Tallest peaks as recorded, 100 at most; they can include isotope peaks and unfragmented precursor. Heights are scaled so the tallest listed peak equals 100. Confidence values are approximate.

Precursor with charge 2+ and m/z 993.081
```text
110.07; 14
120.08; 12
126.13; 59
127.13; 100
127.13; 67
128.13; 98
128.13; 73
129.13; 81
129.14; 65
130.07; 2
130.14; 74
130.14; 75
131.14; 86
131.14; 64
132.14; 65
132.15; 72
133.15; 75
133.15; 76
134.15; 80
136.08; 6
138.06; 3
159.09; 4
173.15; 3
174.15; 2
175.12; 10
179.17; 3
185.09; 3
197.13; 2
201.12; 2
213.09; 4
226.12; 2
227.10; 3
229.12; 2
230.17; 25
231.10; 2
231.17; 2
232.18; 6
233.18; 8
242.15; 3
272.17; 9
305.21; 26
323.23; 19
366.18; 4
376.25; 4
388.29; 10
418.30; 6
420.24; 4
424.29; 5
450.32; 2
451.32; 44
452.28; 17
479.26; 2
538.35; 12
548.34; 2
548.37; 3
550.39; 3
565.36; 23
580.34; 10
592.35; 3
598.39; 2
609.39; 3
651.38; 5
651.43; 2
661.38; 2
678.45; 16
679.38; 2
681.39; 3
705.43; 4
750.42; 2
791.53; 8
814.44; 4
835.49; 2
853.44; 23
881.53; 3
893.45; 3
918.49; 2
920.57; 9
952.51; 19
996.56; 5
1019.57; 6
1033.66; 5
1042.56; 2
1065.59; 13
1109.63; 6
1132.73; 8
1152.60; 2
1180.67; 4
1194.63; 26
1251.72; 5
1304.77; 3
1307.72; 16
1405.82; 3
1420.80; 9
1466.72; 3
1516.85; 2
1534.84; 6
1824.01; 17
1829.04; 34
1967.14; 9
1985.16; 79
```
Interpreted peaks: Imm-F 120.08, reporter ion 126.13, reporter ion 127.13, reporter ion 127.13, reporter ion 128.13, reporter ion 128.13, reporter ion 129.13, reporter ion 129.14, reporter ion 130.14, reporter ion 130.14, reporter ion 131.14, reporter ion 131.14, reporter ion 132.14, reporter ion 132.15, reporter ion 133.15, reporter ion 133.15, reporter ion 134.15, cleaved tag 305.21, a1 424.29, y1 451.32, b1 452.28, y2-NH3 548.34, y2 565.36, b2 580.34, y3 678.45, b3 681.39, y4 791.53, b5 853.44, y5 920.57, b6 952.51, y6 1033.66, b7 1065.59, y7 1132.73, b8 1194.63, y9 1304.77, b9 1307.72, y10 1405.82, b10 1420.80, b11 1534.84, precursor 1985.16
Sequence: (tmtpro)-FQTGDVIEIINK(tmtpro)
Estimated probability: 0.99
Share of listed intensity explained: 83%; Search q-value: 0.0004; Residues the ladder does not order: G4-D5

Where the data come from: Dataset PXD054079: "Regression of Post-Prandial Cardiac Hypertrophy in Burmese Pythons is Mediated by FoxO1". The sample under study is from Python bivittatus. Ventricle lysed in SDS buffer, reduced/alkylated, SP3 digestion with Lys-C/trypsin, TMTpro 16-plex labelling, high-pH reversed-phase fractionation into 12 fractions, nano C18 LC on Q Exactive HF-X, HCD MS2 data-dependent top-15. Conditions of this sample: material: heart ventricle tissue; mixed: pooled feeding timepoints (TMT multiplex). The sample was digested using trypsin. MS used: Q Exactive HF-X. Note that fragments of known charge are reported as if singly charged.